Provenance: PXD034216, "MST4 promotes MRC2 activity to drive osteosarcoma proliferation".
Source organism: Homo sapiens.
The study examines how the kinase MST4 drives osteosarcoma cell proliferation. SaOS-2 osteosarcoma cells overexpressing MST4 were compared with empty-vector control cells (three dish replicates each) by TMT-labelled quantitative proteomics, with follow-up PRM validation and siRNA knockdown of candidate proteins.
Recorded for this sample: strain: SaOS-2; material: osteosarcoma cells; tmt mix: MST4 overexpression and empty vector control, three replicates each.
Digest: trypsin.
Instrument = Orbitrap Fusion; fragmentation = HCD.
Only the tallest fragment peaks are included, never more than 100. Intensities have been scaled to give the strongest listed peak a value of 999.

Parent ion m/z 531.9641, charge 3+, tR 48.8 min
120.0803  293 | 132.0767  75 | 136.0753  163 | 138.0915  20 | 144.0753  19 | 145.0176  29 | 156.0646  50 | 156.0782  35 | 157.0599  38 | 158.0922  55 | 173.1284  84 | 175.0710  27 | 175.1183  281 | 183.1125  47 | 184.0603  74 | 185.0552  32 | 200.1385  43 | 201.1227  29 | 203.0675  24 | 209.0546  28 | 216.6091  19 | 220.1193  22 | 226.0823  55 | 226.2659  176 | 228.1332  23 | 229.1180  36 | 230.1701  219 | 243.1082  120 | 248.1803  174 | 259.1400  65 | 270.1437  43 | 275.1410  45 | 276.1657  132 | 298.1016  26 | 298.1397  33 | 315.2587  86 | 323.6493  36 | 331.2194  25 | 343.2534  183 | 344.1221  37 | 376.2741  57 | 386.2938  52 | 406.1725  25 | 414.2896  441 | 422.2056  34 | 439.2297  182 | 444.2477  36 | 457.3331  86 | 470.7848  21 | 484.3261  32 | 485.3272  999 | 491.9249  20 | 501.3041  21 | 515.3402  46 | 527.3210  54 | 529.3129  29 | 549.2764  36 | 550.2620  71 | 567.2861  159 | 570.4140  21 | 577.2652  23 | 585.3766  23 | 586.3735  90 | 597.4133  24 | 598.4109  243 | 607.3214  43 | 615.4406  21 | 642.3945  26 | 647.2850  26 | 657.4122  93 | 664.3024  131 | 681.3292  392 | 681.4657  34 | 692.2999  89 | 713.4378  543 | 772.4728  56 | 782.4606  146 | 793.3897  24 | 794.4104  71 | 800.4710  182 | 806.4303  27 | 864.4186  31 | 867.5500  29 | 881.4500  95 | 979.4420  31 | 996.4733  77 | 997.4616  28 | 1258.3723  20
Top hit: (+229.16)-IAAIDSLNQYTR (confidence 0.99)
PTMs: a TMT 6/10/11-plex tag on the N-terminus; Formula: C67[13C]4H117N18[15N]O22; Error: -1.3 ppm; Intensity explained: 72%; Bonds covered: 11 of 11; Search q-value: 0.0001; Protein match: Kynurenine--oxoglutarate transaminase 3 (KYAT3, Q6YP21); Organism: Homo sapiens; Observed mass: 1592.870 Da
Ions assigned:
136.08 → imm Y
158.09 → y1-NH3
173.13 → int(SL-CO)
175.07 → int(DS-CO)
175.12 → y1
183.11 → int(SL-H2O)
185.06 → int(DS-H2O)
200.14 → int(LN-CO)
201.12 → int(SL)
203.07 → int(DS)
220.12 → y3(2+)
228.13 → int(LN)
229.12 → int(ID)
230.17 → tag ion
243.11 → int(NQ)
259.14 → y2-NH3
275.14 → y4-H2O(2+)
276.17 → y2
315.26 → a1
343.25 → b1
386.29 → a2
406.17 → int(NQY)
414.29 → b2
422.21 → y3-NH3
439.23 → y3
457.33 → a3
485.33 → b3
549.28 → y4-H2O
550.26 → y4-NH3
567.29 → y4
570.41 → a4
598.41 → b4
664.30 → y5-NH3
681.33 → y5
713.44 → b5
772.47 → a6
782.46 → b6-H2O
794.41 → y6
800.47 → b6
864.42 → y7-NH3
881.45 → y7
979.44 → y8-NH3
996.47 → y8